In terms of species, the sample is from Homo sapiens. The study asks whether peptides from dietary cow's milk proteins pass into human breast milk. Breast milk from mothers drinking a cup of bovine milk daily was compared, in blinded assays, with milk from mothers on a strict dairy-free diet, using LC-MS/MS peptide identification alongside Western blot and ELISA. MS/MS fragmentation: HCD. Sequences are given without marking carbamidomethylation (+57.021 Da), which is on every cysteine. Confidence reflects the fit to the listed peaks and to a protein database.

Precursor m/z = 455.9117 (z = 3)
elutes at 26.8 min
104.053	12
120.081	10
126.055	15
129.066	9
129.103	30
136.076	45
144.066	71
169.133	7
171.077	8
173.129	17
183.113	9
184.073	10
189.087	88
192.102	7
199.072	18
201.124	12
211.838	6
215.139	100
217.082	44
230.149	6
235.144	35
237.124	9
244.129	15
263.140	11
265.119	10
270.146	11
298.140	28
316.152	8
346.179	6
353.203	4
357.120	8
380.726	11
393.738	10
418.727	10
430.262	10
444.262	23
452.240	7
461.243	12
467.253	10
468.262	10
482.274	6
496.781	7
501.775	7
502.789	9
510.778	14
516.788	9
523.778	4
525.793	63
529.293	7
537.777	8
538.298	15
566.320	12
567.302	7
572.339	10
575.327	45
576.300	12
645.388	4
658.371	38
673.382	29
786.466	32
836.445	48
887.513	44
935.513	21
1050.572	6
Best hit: DTVYTKGRVMPV
Reliability: 99%
Chemical formula: C60H100N16O18S
Precursor mass error: +0.8 ppm
Matched intensity: 65%
Cleavages seen: 8 of 11
Protein's organism: Homo sapiens
Residues whose order the peaks leave open: D1-T2, G7-R8, P11-V12
Peak assignments: y2 at 215.139; y3 at 346.179; y6 at 658.371; y7 at 786.466; y7²⁺ at 393.738; y8 at 887.513; y8²⁺ at 444.262; y9 at 1050.572; y9²⁺ at 525.793; y10²⁺ at 575.327; b2 at 217.082; b3 at 316.152; b8²⁺ at 461.243; b9²⁺ at 510.778; b10²⁺ at 576.300; y9-H2O²⁺ at 516.788; y10-H2O²⁺ at 566.320; b2-H2O at 199.072; b3-H2O at 298.140; b8-H2O²⁺ at 452.240; b9-H2O²⁺ at 501.775; a2 at 189.087; internal TV-CO at 173.129; internal TV-H2O at 183.113; internal TV at 201.124; internal TK at 230.149; internal VY-CO at 235.144; internal YT-CO at 237.124; internal VY at 263.140; internal YT at 265.119; imm(M) at 104.053; imm(Y) at 136.076